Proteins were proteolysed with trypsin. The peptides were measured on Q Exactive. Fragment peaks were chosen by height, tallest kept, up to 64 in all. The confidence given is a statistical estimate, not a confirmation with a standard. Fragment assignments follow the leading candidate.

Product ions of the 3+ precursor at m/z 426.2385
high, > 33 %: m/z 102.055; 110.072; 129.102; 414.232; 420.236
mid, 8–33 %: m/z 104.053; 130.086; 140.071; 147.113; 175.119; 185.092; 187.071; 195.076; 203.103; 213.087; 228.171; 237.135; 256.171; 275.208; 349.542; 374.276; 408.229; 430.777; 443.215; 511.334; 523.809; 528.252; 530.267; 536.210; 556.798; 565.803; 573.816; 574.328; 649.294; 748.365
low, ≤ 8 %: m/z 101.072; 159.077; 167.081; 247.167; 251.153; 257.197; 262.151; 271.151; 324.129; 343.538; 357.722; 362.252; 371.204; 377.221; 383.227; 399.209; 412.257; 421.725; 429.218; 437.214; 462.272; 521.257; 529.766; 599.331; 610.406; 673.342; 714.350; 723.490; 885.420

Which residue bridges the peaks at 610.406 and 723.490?
The spacing of 113.084 matches leucine or isoleucine (L/I), whose residue mass is 113.084.

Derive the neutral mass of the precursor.
Multiplying (m/z − 1.00728) by 3 gives a neutral mass of 1275.694 Da.

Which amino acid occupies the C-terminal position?
K, that is, lysine.

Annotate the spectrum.
147.113: y(1)
275.208: y(2)
374.276: y(3)
511.334: y(4)
256.171: y(4) 2+
610.406: y(5)
723.490: y(6)
362.252: y(6) 2+
430.777: y(7) 2+
523.809: y(9) 2+
349.542: y(9) 3+
574.328: y(10) 2+
383.227: y(10) 3+
565.803: b(10) 2+
129.102: y(1)-H2O
130.086: y(1)-NH3
257.197: y(2)-H2O
213.087: b(2)-H2O
536.210: b(5)-H2O
649.294: b(6)-H2O
748.365: b(7)-H2O
885.420: b(8)-H2O
443.215: b(8)-H2O 2+
556.798: b(10)-H2O 2+
102.055: a(1)
203.103: a(2)
420.236: p-H2O 3+
159.077: int TG
187.071: int GE
228.171: int VK
237.135: int VH
251.153: int HL
324.129: int GEH
437.214: int GEHL
110.072: Imm-H

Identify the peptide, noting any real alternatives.
ETGEHLVHVKK
Posterior probability: 0.99